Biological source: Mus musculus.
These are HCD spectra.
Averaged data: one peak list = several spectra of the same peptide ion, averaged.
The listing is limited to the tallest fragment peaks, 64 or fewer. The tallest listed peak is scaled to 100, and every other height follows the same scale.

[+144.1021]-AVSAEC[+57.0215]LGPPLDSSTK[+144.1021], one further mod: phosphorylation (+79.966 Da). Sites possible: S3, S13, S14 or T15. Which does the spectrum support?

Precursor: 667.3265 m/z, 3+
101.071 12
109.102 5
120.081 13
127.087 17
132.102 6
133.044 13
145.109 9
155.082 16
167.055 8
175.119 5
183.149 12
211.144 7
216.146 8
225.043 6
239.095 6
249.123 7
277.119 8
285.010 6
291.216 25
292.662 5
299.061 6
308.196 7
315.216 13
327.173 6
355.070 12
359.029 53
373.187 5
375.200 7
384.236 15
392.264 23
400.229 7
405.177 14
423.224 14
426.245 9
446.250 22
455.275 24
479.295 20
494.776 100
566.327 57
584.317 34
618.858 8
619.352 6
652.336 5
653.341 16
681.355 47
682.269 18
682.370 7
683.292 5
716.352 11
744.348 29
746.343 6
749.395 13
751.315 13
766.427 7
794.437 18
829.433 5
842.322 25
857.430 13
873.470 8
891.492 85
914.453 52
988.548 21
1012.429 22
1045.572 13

Result: site S3, [+144.1021]-AVS[+79.9663]AEC[+57.0215]LGPPLDSSTK[+144.1021]. ion(s): y8++ at 494.776, y4 at 566.327 and y7 at 891.492 | fits: S3 | does not fit: S13. S3 fits y8++ at 494.776, y4 at 566.327 and y7 at 891.492; the alternative, S14, fails to. The fragment evidence, y8++ at 494.776, y4 at 566.327 and y7 at 891.492, agrees with S3 but not with T15.

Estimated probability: 0.99
Identified fragments: int(GP-CO) = 127.087, immonium C(cam) = 133.044, cleaved tag = 145.109, int(GP) = 155.082, int(PL-CO) = 183.149, int(PL) = 211.144, b1 = 216.146, y1 = 291.216, int(PPL) = 308.196, b2 = 315.216, b3-H3PO4 = 384.236, y2 = 392.264, int(PPLD) = 423.224, y7++ = 446.250, b4-H3PO4 = 455.275, y3 = 479.295, y8++ = 494.776, y4 = 566.327, b5-H3PO4 = 584.317, y5 = 681.355, y5 M+1 = 682.370, b6-H3PO4 = 744.348, y6 = 794.437, b6 = 842.322, b7-H3PO4 = 857.430, y7 = 891.492, b8-H3PO4 = 914.453, y8 = 988.548, b8 = 1012.429, y9 = 1045.572